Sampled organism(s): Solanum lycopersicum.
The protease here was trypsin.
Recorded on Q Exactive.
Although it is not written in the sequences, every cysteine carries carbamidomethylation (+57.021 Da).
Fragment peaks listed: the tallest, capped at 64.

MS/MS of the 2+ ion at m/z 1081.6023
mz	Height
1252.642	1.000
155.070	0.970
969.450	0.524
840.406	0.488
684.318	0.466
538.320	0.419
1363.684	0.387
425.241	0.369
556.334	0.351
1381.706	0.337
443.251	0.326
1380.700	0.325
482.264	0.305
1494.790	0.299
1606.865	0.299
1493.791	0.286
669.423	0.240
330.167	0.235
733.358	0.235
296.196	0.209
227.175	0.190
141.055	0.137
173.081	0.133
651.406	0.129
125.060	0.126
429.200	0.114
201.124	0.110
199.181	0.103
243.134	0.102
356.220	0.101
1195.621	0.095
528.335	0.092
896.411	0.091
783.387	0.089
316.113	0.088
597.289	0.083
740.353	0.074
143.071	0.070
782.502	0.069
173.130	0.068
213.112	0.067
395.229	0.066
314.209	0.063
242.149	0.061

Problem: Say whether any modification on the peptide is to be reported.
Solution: None to report.

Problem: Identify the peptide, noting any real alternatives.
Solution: ILSLELLQGLLEGVSDSFTK
Confidence in the match: 0.85
Other candidates: ILSELLLQGLLEGVSDSFTK, 0.15

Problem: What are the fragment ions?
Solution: internal LS-CO = 173.130, a(2) = 199.181, internal LS = 201.124, b(2) = 227.175, internal LQ = 242.149, internal LE = 243.134, b(3)-H2O = 296.196, b(3) = 314.209, internal SLE = 330.167, internal LEL = 356.220, y(3) = 395.229, internal LSLE = 443.251, y(4) = 482.264, a(5) = 528.335, b(5)-H2O = 538.320, b(5) = 556.334, y(5) = 597.289, b(6)-H2O = 651.406, b(6) = 669.423, y(6) = 684.318, b(7) = 782.502, y(7) = 783.387, y(8) = 840.406, y(9) = 969.450, y(11) = 1195.621, y(12) = 1252.642, y(13)-NH3 = 1363.684, y(13) = 1380.700, y(13) M+1 = 1381.706, y(14) = 1493.791, y(14) M+1 = 1494.790, y(15) = 1606.865

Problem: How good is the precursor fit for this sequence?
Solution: +0.9 ppm, based on a calculated m/z of 1081.6014.

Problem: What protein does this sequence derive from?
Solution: SEC7 domain-containing protein (LOC101256162, A0A3Q7J639), residues 381 to 400.

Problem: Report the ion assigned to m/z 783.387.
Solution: m/z 783.387, ion y(7), the last 7 residues (VSDSFTK), charge 1+.

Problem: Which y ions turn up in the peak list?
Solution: y3, y4, y5, y6, y7, y8, y9, y11, y12, y13, y14 and y15.